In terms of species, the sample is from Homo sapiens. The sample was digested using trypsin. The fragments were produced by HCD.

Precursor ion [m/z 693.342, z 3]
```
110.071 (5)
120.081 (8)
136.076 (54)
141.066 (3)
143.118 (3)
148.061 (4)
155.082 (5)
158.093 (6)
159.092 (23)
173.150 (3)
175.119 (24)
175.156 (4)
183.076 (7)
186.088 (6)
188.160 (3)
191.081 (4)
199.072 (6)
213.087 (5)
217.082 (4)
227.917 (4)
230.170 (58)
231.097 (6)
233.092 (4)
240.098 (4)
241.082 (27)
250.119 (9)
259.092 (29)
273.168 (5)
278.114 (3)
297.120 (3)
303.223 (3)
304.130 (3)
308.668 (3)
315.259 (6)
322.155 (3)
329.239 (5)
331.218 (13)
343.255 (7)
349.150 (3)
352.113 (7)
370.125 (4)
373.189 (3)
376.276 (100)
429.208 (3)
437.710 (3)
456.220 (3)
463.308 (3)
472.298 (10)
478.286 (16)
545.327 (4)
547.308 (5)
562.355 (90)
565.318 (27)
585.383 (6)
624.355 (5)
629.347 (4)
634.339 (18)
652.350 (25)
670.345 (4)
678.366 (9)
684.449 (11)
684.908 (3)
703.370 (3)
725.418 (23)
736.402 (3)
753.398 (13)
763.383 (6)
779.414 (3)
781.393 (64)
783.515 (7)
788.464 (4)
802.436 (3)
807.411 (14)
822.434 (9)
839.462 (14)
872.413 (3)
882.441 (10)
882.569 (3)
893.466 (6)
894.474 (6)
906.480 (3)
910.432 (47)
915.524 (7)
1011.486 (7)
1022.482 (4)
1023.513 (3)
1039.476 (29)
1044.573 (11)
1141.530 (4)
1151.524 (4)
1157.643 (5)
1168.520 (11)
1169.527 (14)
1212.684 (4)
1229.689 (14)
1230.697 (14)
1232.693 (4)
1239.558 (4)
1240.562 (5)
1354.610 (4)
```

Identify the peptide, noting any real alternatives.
{"[TMT6plex]-TFSSEEEEANYWK[TMT6plex]": 0.99}

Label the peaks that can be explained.
376.28 (y1), 562.36 (y2), 725.42 (y3), 839.46 (y4), 331.22 (b1), 478.29 (b2), 565.32 (b3), 652.35 (b4), 781.39 (b5), 910.43 (b6), 1039.48 (b7), 1168.52 (b8), 1239.56 (b9), 545.33 (y2-NH3), 273.17 (y2-NH3²⁺), 822.43 (y4-NH3), 893.47 (y5-NH3), 547.31 (b3-H2O), 634.34 (b4-H2O), 763.38 (b5-H2O), 303.22 (a1), 624.36 (a4), 753.40 (a5), 882.44 (a6), 1011.49 (a7), 158.09 (int. AN-CO), 186.09 (int. AN), 199.07 (int. SE-H2O), 217.08 (int. SE), 231.10 (int. EE-CO), 241.08 (int. EE-H2O), 250.12 (int. NY-CO), 259.09 (int. EE), 278.11 (int. NY), 349.15 (int. ANY), 120.08 (immonium F), 136.08 (immonium Y), 159.09 (immonium W), 230.17 (tag ion), 894.47 (y5-NH3 iso1), 1169.53 (b8 iso1), 1240.56 (b9 iso1)

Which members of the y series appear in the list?
y1, y2, y3 and y4.

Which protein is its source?
Nuclear distribution protein nudE homolog 1 (NDE1, Q9NXR1), residues 7 to 19.

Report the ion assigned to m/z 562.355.
m/z 562.355: y2, the last 2 residues (WK), charge 1+.